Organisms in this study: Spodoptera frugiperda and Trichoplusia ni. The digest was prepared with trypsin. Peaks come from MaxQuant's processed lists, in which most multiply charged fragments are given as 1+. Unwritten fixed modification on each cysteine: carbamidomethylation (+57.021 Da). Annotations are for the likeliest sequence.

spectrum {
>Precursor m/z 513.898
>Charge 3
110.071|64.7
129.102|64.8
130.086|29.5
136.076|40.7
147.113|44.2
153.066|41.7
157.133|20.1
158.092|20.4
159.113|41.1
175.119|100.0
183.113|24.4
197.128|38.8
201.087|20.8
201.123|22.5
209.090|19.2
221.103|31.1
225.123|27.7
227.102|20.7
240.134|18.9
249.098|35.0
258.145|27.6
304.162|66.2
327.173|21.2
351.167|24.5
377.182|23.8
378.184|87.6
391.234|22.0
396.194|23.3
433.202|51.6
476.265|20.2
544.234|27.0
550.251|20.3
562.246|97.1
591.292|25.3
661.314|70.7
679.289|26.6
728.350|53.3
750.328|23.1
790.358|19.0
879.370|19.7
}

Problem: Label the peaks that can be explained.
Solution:
- 175.119: y1 +R
- 304.162: y2 +E
- 433.202: y3 +E
- 562.246: y4 +E
- 661.314: y5 +V
- 790.358: y6 +E
- 258.145: b2 +KE
- 550.251: b4 +EY
- 679.289: b5 +E
- 750.328: b6 +A
- 879.370: b7 +E
- 158.092: y1-NH3
- 544.234: y4-H2O
- 240.134: b2-H2O
- 201.087: EA internal
- 136.076: Imm-Y

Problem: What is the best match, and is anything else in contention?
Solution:
1) KEEYEAEVEEER [firm]